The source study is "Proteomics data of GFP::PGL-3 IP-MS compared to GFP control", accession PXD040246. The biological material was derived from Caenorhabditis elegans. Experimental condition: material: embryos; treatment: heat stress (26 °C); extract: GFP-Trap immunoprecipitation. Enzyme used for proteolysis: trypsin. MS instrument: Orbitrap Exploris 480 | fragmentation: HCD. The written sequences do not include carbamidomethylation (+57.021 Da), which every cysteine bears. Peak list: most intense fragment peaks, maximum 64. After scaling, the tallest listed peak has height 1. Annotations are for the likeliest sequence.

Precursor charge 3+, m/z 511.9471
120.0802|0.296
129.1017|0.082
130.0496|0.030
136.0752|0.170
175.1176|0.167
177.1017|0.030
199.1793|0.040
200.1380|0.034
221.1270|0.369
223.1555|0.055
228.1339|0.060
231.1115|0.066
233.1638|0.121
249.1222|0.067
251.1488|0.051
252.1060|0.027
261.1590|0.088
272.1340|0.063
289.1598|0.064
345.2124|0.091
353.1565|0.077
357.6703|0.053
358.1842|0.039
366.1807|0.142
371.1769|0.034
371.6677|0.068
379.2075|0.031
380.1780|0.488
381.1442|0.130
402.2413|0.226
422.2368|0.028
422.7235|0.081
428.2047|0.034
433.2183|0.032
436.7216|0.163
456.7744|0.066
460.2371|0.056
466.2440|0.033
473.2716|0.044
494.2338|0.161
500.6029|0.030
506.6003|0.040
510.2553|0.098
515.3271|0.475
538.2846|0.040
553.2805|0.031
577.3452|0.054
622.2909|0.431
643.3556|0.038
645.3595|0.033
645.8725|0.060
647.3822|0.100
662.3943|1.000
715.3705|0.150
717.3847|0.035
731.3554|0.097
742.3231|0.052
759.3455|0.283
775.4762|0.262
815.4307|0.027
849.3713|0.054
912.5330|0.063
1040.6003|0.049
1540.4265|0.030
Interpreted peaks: {"y5": 662.39, "b6^2": 380.18, "y4": 515.33, "b5": 622.29, "immonium F": 120.08, "b6": 759.35, "y6": 775.48, "y3": 402.24, "y1": 175.12, "b7^2": 436.72, "b4": 494.23, "b3": 381.14, "int LF-28": 233.16, "b8^2": 510.26, "a6": 731.36, "int LF": 261.16, "a3": 353.16, "b6-17^2": 371.67, "y7^2": 456.77, "y2": 289.16, "y2-17": 272.13, "y7": 912.53, "int IN": 228.13, "y10^2": 645.87, "int HI-28": 223.16, "y9^2": 577.35, "b6-17": 742.32, "int HI": 251.15, "y8": 1040.60, "int IN-28": 200.14, "b6-18^2": 371.18, "b7-17^2": 428.20, "y5-17": 645.36, "int HIQ": 379.21, "b1": 130.05, "int NH": 252.11}
Ranking:
* [+42.0106]-SNHIQHLFIINR: 99%
Modified residues: acetylation on the N-terminus | Chemical formula: C69H108N22O18 | Bond coverage: 11 of 11 | Order not fixed by the main ion series: none